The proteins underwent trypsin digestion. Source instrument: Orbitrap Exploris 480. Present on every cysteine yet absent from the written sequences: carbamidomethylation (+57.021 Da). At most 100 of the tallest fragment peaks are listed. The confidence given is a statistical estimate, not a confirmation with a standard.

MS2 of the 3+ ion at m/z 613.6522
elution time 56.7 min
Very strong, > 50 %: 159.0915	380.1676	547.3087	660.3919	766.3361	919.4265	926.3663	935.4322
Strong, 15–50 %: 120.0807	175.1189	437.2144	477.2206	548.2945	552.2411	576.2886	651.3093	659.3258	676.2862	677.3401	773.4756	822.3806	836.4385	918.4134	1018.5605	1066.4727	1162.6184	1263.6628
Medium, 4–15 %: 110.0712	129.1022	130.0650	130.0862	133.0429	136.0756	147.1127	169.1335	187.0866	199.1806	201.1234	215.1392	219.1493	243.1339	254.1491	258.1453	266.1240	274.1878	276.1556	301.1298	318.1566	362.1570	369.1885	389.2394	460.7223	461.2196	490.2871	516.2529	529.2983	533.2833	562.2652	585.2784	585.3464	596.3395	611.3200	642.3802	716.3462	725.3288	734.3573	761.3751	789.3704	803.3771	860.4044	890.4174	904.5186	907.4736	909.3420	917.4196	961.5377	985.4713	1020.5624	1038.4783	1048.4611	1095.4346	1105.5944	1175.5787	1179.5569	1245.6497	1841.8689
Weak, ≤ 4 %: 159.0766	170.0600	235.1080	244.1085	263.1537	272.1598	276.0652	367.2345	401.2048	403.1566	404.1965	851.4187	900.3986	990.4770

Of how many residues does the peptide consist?
It has 18 residues.

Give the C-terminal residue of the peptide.
Lysine, i.e. K.

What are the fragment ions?
y1 147.1127; y2 276.1556; y3 389.2394; y4 490.2871; y5 547.3087; y6 660.3919; y7 773.4756; y8 904.5186; y9 961.5377; y10 1018.5605; y11 1105.5944; y12 1162.6184; y13 1263.6628; b2 266.1240; b3 380.1676; b4 477.2206; b5 576.2886; b6 677.3401; b7 734.3573; b10 935.4322; b11 1066.4727; b12 1179.5569; y1-H2O 129.1022; y1-NH3 130.0862; y2-H2O 258.1453; y5-H2O 529.2983; y6-H2O 642.3802; y13-H2O 1245.6497; b3-H2O 362.1570; b6-H2O 659.3258; b7-H2O 716.3462; b8-H2O 803.3771; b9-H2O 860.4044; b10-H2O 917.4196; b10-NH3 918.4134; b11-H2O 1048.4611; a5 548.2945; a11 1038.4783; int. TG 159.0766; int. VT 201.1234; int. TI 215.1392; int. IE 243.1339; int. IGT-H2O 254.1491; int. IGT 272.1598; int. GTIE 401.2048; imm. H 110.0712

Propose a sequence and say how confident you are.
1) HQNPVTGSGGMLIGTIEK (99%)

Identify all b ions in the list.
b2, b3, b4, b5, b6, b7, b10, b11 and b12.

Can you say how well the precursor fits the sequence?
The calculated value is m/z 613.6525, and the resulting error is -0.5 ppm.